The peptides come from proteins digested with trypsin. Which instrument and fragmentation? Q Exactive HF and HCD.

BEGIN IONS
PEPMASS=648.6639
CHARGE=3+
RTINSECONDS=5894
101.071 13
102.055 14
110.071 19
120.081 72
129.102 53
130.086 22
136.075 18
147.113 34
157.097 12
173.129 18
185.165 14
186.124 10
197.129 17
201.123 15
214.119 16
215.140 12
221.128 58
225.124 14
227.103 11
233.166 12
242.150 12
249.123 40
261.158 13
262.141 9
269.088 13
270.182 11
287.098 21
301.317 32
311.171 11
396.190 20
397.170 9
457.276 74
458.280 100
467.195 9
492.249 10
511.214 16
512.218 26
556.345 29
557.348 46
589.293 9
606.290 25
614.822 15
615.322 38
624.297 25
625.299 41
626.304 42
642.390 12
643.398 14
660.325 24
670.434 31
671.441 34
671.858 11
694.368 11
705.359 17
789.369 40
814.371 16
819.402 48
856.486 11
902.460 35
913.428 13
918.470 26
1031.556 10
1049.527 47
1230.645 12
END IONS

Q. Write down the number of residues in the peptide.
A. 18 amino acid residues.

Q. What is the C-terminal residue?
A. That is lysine (K).

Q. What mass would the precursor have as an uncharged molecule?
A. A neutral mass of 1942.970 Da follows from (m/z − 1.00728) × 3.

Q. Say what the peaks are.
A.
101.071  imm. Q
102.055  imm. E
129.102  a2+
130.086  y1-NH3+
147.113  y1+
157.097  b2+
262.141  y2+
270.182  b3+
492.249  y4+
606.290  y5+
614.822  y11-NH3++
705.359  y6+
819.402  y7+
913.428  b9+
918.470  y8+
1031.556  y9+

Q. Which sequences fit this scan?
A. GVLQDGEDVLVNVNMVDK (confidence 99%)

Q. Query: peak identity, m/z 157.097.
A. The signal at m/z 157.097 is annotated b2+: the first 2 residues (GV), charge 1+.

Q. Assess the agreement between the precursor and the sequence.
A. The m/z should be 648.6629 in theory, so the error is +1.5 ppm.

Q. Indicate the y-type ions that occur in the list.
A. y1, y2, y4, y5, y6, y7, y8 and y9.